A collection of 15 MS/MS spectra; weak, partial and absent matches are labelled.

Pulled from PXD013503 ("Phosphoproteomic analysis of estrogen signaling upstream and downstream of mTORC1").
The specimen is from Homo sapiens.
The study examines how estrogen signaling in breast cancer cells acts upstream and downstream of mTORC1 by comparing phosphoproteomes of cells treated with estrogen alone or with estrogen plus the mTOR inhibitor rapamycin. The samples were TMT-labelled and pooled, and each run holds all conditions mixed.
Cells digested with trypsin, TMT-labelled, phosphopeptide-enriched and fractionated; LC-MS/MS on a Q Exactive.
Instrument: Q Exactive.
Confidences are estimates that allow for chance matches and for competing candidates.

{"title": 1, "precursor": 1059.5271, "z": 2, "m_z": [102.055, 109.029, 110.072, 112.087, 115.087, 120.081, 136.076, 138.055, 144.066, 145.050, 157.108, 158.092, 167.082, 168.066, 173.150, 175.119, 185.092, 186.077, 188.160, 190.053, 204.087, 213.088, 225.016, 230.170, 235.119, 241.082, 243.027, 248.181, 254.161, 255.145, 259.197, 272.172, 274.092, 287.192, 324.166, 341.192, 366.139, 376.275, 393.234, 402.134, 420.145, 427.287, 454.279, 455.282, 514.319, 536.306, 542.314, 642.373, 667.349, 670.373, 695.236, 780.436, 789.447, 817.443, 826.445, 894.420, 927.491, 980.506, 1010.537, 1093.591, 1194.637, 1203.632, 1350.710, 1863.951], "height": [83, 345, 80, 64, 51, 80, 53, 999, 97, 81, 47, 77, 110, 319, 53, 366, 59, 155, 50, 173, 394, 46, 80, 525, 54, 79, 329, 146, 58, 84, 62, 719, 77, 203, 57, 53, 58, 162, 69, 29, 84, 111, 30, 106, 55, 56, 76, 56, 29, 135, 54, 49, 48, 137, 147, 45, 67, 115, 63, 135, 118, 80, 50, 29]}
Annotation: y1 175.119, y2 272.172, b1 287.192, b3 455.282, b4 542.314, b5 670.373, b6 817.443, b7 980.506, b8 1093.591, b9 1194.637, y1-H2O 157.108, y1-NH3 158.092, y2-H2O 254.161, y2-NH3 255.145, y3-H3PO4 341.192, y4-H3PO4 454.279, y8-H3PO4 826.445, y9-H3PO4 927.491, y11-H3PO4 1203.632, y12-H3PO4 1350.710, a1 259.197, a3 427.287, a4 514.319, a5 642.373, a6 789.447, p-H3PO4(2+) 1010.537, imm. R-NH3 112.087, imm. F 120.081, imm. Y 136.076, cleaved tag 230.170
Candidates, best first:
  [TMT6plex]-GPASQFYITPSTSLS[Phospho]PR - fairly high
Elemental formula: C89[13C]4H146N22[15N]O31P
Calculated monoisotopic mass: 2117.0397 Da
Protein match: YLP motif-containing protein 1 (YLPM1, P49750)
Residues: 815-831

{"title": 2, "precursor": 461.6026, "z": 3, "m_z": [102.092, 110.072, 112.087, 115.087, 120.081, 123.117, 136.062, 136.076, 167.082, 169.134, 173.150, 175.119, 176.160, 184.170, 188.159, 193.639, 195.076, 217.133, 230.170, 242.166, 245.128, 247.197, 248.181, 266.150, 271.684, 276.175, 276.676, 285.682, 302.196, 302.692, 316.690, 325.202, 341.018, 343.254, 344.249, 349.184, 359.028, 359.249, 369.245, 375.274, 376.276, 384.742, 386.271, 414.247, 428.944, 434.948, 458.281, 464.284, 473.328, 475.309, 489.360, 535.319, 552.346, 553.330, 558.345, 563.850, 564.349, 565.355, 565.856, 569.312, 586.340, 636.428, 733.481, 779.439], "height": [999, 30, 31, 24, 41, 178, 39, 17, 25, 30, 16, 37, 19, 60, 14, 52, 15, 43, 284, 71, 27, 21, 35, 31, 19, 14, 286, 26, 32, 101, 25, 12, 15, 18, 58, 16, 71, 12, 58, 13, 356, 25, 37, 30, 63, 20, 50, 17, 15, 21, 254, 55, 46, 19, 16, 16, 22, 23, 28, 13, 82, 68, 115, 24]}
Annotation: y1 376.276, y2 489.360, y3 636.428, y4 733.481, b1 386.271, b1(2+) 193.639, b2(2+) 242.166, y1-NH3 359.249, b3-H3PO4 552.346, b3-H3PO4(2+) 276.676, b4-H3PO4(2+) 325.202, p-H3PO4(3+) 428.944, imm. R-NH3 112.087, imm. F 120.081, cleaved tag 230.170
Candidates, best first:
  [TMT6plex]-RPS[Phospho]PFLK[TMT6plex] - high
Elemental formula: C56[13C]8H106N13[15N]2O16P
Calculated monoisotopic mass: 1381.7889 Da
Protein match: Rho GTPase-activating protein 39 (ARHGAP39, Q9C0H5)
Residues: 271-277

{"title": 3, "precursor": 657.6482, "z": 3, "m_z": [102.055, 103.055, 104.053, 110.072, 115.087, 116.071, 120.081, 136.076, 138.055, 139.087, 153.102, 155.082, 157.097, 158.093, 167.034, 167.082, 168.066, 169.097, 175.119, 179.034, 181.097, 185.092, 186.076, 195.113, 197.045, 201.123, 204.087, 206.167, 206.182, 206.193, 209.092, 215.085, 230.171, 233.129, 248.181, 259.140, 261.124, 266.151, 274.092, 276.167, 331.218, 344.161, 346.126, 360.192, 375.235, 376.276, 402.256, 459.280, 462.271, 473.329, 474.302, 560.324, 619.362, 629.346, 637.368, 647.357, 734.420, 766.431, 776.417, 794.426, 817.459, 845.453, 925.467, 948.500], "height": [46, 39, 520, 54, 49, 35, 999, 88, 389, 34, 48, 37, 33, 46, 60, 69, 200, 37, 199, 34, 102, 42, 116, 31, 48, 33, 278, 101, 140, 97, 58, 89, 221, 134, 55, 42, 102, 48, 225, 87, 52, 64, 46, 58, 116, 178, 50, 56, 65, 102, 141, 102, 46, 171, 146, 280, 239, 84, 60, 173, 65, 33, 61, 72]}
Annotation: y1 175.119, y2 276.167, y3 375.235, y4 474.302, y5 637.368, y6 734.420, b1 331.218, b2 402.256, b3 459.280, b4 560.324, b5 647.357, b6 794.426, b7 925.467, y1-NH3 158.093, y2-NH3 259.140, y5-H2O 619.362, y7-H3PO4 817.459, y8-H3PO4 948.500, b5-H2O 629.346, b6-H2O 776.417, a6 766.431, internal VT 201.123, internal PY-CO 233.129, internal PY 261.124, internal PYV 360.192, imm. M 104.053, imm. F 120.081, imm. Y 136.076, cleaved tag 230.171
Candidates, best first:
  [TMT6plex]-TAGTSFMMT[Phospho]PYVVTR - high
Elemental formula: C81[13C]4H137N19[15N]O27PS2
Calculated monoisotopic mass: 1969.9246 Da

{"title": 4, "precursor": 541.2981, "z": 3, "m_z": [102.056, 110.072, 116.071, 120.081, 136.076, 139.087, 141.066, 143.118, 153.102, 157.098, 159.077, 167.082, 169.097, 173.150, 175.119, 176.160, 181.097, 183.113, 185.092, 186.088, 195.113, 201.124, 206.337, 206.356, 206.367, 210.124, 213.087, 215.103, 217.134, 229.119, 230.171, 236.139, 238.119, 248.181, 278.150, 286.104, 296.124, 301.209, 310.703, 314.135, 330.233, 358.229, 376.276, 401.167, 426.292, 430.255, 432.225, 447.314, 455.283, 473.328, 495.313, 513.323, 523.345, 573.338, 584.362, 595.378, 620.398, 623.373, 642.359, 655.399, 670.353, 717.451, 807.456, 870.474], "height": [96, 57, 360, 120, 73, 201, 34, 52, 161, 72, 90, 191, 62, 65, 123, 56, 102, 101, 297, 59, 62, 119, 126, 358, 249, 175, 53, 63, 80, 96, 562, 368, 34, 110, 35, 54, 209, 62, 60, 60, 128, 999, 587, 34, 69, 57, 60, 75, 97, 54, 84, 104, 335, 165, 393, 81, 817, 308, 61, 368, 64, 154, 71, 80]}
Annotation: y1 376.276, y2 523.345, y3 620.398, y3(2+) 310.703, y4 717.451, b1 358.229, b2 455.283, b4 623.373, b6-H3PO4 807.456, a1 330.233, a4 595.378, imm. F 120.081, cleaved tag 230.171
Candidates, best first:
  [TMT6plex]-QPPATT[Phospho]PPFK[TMT6plex] - medium
  [TMT6plex]-QPPAT[Phospho]TPPFK[TMT6plex] - very low
Protein match: E3 ubiquitin-protein ligase RNF213 (RNF213, Q63HN8)
Residues: 298-307

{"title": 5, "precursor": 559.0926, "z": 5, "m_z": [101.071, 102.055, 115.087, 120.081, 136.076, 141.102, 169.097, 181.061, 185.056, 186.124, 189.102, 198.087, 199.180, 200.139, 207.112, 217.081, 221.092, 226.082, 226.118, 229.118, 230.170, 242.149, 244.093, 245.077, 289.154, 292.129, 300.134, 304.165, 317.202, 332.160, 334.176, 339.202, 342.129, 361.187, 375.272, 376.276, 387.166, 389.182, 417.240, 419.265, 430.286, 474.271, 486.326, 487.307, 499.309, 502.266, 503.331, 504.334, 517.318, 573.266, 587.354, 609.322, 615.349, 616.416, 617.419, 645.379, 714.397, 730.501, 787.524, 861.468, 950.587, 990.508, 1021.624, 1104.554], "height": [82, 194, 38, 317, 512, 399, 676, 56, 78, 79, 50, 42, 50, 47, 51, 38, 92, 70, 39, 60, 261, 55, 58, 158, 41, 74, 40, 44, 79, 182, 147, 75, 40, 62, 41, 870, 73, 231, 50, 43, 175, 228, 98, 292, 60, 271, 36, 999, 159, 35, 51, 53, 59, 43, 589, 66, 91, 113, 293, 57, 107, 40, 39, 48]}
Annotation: y1 376.276, y2 504.334, y3 617.419, y4 730.501, y5 787.524, y6 950.587, y7 1021.624, b1 317.202, b2 430.286, b3 517.318, b4 645.379, y2-H2O 486.326, y2-NH3 487.307, b3-H2O 499.309, b5-H3PO4 714.397, b6-H3PO4 861.468, b7-H3PO4 990.508, b8-H3PO4 1104.554, internal PA-CO 141.102, internal PA 169.097, internal DE-CO 217.081, internal YG 221.092, internal EN-H2O 226.082, internal LD 229.118, internal IQ 242.149, internal EN 244.093, internal DE 245.077, internal AYG 292.129, internal PAY 332.160, internal YGL 334.176, internal DEP 342.129, internal PAYG 389.182, internal PAYGL 502.266, internal PAYGLI 615.349, imm. Q 101.071, imm. E 102.055, imm. F 120.081, imm. Y 136.076, cleaved tag 230.170
Candidates, best first:
  [TMT6plex]-SLSQS[Phospho]FENLLDEPAYGLIQK[TMT6plex] selected as M+1 - high
Elemental formula: C117[13C]8H199N26[15N]2O41P
Calculated monoisotopic mass: 2789.4294 Da

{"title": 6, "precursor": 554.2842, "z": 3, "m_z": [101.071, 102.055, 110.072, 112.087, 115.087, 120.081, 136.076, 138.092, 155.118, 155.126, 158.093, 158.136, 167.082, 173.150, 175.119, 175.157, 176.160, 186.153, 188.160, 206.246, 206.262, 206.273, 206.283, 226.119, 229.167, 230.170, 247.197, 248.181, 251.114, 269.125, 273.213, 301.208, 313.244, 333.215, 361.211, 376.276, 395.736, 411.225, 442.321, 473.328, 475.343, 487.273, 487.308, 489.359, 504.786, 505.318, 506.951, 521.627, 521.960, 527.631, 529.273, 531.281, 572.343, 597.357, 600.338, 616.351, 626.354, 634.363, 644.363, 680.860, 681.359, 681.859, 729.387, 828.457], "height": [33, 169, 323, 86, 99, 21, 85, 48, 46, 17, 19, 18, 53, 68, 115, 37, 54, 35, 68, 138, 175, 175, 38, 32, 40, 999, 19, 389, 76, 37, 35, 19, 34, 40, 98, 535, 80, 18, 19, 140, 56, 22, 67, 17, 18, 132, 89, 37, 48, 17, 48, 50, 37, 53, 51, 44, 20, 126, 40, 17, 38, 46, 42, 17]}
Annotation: y1 376.276, y2 505.318, y3 634.363, y4(2+) 395.736, b1 361.211, y2-H2O 487.308, y3-H2O 616.351, b3-H3PO4 531.281, b4-H3PO4 644.363, a1 333.215, p-H3PO4(3+) 521.627, imm. E 102.055, imm. R-NH3 112.087, cleaved tag 230.170, p-H3PO4(3+) isotope 521.960
Candidates, best first:
  [TMT6plex]-MTS[Phospho]IEREEK[TMT6plex] - low
  [TMT6plex]-MT[Phospho]SIEREEK[TMT6plex] - low
Protein match: Nucleosome-remodeling factor subunit BPTF (BPTF, Q12830)
Residues: 978-986

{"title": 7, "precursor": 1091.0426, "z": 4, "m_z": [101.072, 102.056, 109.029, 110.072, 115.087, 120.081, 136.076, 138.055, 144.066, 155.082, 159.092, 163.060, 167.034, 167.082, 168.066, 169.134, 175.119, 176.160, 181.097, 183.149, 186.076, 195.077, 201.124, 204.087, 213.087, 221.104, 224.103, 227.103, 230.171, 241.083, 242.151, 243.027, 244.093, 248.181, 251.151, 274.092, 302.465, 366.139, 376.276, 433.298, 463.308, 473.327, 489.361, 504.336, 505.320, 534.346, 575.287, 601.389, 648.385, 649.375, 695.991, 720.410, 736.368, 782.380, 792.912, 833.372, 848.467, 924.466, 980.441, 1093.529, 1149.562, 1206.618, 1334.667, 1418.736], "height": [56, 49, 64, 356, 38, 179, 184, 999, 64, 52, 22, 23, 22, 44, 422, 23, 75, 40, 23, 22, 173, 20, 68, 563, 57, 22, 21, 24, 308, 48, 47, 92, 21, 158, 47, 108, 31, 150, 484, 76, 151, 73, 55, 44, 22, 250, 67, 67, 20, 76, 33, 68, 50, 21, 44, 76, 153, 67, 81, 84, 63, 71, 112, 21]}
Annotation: -
Candidates, best first: unidentified

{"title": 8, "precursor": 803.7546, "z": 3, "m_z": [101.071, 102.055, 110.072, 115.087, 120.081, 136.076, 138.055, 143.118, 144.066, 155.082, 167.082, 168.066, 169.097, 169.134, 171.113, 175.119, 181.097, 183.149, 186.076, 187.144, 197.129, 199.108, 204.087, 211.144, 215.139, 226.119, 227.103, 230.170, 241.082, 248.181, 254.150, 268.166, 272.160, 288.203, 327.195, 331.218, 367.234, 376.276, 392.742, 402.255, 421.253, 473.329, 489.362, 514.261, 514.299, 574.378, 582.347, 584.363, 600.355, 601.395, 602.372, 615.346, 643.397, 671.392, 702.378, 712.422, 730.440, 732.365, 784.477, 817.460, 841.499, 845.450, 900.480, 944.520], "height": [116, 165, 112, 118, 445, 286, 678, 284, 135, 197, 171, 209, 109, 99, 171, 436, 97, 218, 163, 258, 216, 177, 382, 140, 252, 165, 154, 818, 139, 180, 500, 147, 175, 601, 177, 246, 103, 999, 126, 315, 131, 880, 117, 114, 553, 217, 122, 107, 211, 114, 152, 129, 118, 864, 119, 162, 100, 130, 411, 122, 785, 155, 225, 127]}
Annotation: y1 175.119, y2 288.203, y4 514.299, y5 615.346, y6 702.378, y8 900.480, b1 331.218, b2 402.255, b4 600.355, b5 671.392, b6 784.477, b7 841.499, b4-H2O 582.347, a5 643.397, internal GIT-H2O 254.150, internal GIT 272.160, imm. E 102.055, cleaved tag 230.170
Candidates, best first:
  [TMT6plex]-TAPTALGITLSSS[Phospho]PTSTPELR - low
  [TMT6plex]-TAPTALGITLS[Phospho]SSPTSTPELR - very low
  [TMT6plex]-TAPTALGIT[Phospho]LSSSPTSTPELR - very low
  [TMT6plex]-TAPTALGITLSS[Phospho]SPTSTPELR - very low
Protein match: Multiple PDZ domain protein (MPDZ, O75970)
Residues: 342-362

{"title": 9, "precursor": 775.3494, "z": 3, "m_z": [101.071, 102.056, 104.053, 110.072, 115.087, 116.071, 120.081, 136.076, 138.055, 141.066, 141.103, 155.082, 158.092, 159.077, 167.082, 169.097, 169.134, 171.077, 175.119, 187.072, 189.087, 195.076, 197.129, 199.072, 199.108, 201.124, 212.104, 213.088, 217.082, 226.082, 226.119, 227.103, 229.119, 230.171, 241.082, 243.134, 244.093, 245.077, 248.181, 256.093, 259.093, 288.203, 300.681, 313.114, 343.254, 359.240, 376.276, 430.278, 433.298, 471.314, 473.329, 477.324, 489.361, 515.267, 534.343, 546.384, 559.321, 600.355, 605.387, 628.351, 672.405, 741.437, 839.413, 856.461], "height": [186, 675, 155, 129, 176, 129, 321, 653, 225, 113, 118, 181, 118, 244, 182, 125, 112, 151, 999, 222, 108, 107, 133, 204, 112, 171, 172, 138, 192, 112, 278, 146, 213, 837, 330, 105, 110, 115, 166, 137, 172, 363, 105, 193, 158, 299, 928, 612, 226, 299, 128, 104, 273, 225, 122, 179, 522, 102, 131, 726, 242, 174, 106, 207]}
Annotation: -
Candidates, best first: no peptide assigned

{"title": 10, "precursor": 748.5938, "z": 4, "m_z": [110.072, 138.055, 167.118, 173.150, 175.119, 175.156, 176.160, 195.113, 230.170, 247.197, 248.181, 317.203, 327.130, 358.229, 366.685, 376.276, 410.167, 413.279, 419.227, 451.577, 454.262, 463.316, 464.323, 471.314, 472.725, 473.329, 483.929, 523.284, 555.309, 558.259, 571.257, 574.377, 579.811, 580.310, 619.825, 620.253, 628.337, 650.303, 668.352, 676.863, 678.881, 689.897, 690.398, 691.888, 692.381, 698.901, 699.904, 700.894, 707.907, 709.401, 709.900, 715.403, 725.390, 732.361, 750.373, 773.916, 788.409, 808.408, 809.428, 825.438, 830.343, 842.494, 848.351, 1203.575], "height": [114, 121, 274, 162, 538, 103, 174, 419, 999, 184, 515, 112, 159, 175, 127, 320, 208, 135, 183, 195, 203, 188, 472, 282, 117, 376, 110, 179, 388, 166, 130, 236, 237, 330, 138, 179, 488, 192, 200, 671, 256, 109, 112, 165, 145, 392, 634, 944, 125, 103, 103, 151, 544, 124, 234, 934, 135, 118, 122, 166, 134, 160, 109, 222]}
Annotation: -
Candidates, best first: unassigned

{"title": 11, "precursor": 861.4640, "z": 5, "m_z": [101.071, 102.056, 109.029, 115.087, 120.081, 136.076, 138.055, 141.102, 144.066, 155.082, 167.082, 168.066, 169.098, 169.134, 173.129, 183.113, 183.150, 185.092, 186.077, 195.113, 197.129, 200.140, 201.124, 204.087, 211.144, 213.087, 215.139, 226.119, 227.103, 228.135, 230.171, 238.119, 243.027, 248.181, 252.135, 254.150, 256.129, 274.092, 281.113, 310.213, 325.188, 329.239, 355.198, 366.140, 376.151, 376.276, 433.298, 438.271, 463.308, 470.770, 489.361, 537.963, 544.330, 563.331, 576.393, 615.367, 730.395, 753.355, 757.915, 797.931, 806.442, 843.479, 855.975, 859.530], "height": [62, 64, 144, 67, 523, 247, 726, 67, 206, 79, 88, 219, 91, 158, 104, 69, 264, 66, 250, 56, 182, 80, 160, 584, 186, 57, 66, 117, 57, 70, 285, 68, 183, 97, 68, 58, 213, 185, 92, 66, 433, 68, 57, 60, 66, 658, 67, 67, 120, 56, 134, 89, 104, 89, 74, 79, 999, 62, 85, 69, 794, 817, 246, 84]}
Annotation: -
Candidates, best first: not identified

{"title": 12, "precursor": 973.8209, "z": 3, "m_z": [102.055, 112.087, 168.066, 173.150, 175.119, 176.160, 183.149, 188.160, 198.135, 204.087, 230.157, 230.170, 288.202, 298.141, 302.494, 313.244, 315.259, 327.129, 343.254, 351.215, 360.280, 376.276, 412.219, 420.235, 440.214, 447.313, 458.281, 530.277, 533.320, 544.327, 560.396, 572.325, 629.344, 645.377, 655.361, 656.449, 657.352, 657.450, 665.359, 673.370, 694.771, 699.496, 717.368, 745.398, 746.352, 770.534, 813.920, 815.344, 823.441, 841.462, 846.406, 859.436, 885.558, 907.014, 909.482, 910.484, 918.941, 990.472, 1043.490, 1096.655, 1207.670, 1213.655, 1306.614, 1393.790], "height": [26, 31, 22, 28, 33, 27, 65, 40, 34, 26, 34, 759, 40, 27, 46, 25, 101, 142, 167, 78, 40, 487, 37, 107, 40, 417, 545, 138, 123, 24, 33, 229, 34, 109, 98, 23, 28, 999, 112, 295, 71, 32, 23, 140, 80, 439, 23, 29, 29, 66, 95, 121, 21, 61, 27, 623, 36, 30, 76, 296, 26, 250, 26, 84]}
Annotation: -
Candidates, best first: unidentified

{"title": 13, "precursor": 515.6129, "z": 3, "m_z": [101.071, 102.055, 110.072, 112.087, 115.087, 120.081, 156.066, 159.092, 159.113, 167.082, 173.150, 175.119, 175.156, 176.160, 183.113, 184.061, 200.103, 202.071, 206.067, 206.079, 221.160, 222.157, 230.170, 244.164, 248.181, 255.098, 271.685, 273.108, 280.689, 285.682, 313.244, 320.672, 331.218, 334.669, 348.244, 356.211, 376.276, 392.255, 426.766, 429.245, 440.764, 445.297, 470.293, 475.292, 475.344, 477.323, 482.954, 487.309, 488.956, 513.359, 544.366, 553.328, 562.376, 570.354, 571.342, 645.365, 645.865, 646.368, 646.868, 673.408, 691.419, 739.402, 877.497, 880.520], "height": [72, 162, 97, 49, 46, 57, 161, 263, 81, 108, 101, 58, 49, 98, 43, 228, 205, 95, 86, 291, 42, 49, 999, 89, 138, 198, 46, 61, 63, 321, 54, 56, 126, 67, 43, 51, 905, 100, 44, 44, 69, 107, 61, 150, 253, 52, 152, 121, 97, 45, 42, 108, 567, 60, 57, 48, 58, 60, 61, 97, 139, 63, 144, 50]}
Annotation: y1 376.276, y2 475.344, y3 562.376, y4 691.419, y5 877.497, b1 331.218, b2(2+) 244.164, b3(2+) 334.669, y3-H2O 544.366, y4-H2O 673.408, b2-NH3 470.293, b3-H3PO4 570.354, b3-H3PO4(2+) 285.682, p-H3PO4(3+) 482.954, imm. E 102.055, imm. R-NH3 112.087, imm. W 159.092, cleaved tag 230.170
Candidates, best first:
  [TMT6plex]-TRT[Phospho]WESVK[TMT6plex] - high
Elemental formula: C60[13C]8H112N15[15N]2O21P
Calculated monoisotopic mass: 1543.8165 Da
Protein match: ADP-sugar pyrophosphatase (NUDT5, Q9UKK9)
Residues: 43-50

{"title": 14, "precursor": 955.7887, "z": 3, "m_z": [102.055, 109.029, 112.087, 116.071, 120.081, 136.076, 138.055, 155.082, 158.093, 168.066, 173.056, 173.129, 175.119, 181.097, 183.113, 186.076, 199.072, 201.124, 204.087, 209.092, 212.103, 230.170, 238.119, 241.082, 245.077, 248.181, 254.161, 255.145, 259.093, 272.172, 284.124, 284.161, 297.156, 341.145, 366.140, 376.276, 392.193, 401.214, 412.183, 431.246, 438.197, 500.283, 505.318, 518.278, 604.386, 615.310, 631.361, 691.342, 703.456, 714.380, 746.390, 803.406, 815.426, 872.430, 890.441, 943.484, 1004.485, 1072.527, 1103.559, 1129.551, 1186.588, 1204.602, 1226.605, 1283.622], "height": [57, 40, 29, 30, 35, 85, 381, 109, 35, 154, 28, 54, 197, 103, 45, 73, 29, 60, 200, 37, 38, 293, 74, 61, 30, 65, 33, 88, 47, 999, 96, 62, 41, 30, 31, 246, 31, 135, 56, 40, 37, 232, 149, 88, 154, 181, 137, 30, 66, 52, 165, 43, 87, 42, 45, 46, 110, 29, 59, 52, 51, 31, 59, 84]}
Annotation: -
Candidates, best first: unidentified

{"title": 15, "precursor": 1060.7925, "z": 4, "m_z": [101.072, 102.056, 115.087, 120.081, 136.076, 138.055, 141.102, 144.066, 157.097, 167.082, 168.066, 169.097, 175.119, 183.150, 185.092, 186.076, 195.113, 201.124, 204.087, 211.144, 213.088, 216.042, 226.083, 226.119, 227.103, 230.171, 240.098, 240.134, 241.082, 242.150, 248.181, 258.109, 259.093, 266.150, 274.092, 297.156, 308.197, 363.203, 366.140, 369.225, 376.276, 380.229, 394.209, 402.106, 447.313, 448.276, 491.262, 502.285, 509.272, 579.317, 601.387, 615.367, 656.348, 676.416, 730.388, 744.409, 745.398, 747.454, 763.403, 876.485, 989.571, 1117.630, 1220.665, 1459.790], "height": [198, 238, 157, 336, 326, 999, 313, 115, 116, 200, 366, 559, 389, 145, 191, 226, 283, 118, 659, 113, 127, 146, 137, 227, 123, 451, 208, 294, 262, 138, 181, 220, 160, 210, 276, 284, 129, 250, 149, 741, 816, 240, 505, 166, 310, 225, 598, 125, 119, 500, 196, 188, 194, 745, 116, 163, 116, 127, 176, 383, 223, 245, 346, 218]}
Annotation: -
Candidates, best first: unassigned